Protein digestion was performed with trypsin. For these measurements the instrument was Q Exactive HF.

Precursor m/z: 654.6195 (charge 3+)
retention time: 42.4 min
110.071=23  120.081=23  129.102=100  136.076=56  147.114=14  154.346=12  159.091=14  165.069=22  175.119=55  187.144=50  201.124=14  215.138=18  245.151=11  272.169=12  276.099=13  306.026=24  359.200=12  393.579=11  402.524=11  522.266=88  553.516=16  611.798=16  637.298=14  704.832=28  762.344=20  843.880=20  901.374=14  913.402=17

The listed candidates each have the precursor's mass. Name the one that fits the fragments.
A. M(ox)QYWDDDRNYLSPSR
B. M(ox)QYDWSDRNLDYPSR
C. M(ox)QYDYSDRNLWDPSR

Answer: B
A count of matched b and y ions gives 6 for A, 9 for B and 7 for C.

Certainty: high
What each peak is:
175.12: y_1
359.20: y_3
522.27: y_4
637.30: y_5
611.80: y_10++
704.83: y_11++
762.34: y_12++
843.88: y_13++
276.10: b_2
136.08: immonium Y
159.09: immonium W